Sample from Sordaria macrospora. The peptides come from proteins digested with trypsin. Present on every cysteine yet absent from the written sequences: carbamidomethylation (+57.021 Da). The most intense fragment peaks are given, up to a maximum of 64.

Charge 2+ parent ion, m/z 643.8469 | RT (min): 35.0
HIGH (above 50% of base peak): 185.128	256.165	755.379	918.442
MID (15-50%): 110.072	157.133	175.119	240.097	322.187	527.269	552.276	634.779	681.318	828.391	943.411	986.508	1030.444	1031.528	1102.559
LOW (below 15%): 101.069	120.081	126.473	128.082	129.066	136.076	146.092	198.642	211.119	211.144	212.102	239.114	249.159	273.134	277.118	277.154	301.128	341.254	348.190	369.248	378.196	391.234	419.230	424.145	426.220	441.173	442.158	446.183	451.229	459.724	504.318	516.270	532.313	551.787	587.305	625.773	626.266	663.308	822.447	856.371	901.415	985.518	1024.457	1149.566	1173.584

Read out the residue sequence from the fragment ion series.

The uncharged mass of the precursor at m/z 643.8469 (2+) is 1285.679 Da.

y series, read from the C-terminus, beginning at water plus a proton (19.018):
y1 175.119: +156.101 = R
y3 426.220: +251.101 = tentatively H + N, order unknown
y4 527.269: +101.049 = T
y6 755.379: +228.110 = tentatively D + L/I, or E + V, or M + P, order unknown
y7 918.442: +163.063 = Y
y8 1031.528: +113.086 = L/I
y9 1102.559: +71.031 = A
y10 1173.584: +71.025 = A
Step from the last y ion to MH+: 113.10 = L/I

b ladder as read from the N-terminus, with a proton (1.007) as the base:
b2 185.128: +184.121 = tentatively A + L/I, order unknown
b3 256.165: +71.037 = A
b4 369.248: +113.083 = L/I
b5 532.313: +163.065 = Y

These singly charged ions give only part of the sequence: LAALY[gap 228.110]T[gap 251.101]R. Leu and Ile weigh the same, so both are written L.

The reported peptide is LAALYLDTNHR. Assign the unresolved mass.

228.110 = LD (calculated 228.111)
251.101 = NH (calculated 251.102)
The whole peptide comes to 1285.678 Da, against 1285.679 measured.

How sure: 99%
Peaks accounted for:
* 175.119 = y1
* 426.220 = y3
* 527.269 = y4
* 755.379 = y6
* 378.196 = y6++
* 918.442 = y7
* 459.724 = y7++
* 1031.528 = y8
* 516.270 = y8++
* 1102.559 = y9
* 551.787 = y9++
* 1173.584 = y10
* 587.305 = y10++
* 185.128 = b2
* 256.165 = b3
* 369.248 = b4
* 532.313 = b5
* 901.415 = y7-NH3
* 157.133 = a2
* 341.254 = a4
* 504.318 = a5
* 249.159 = internal-LY-CO
* 277.154 = internal-LY
* 348.190 = internal-ALY
* 419.230 = internal-AALY
* 110.072 = immonium H
* 136.076 = immonium Y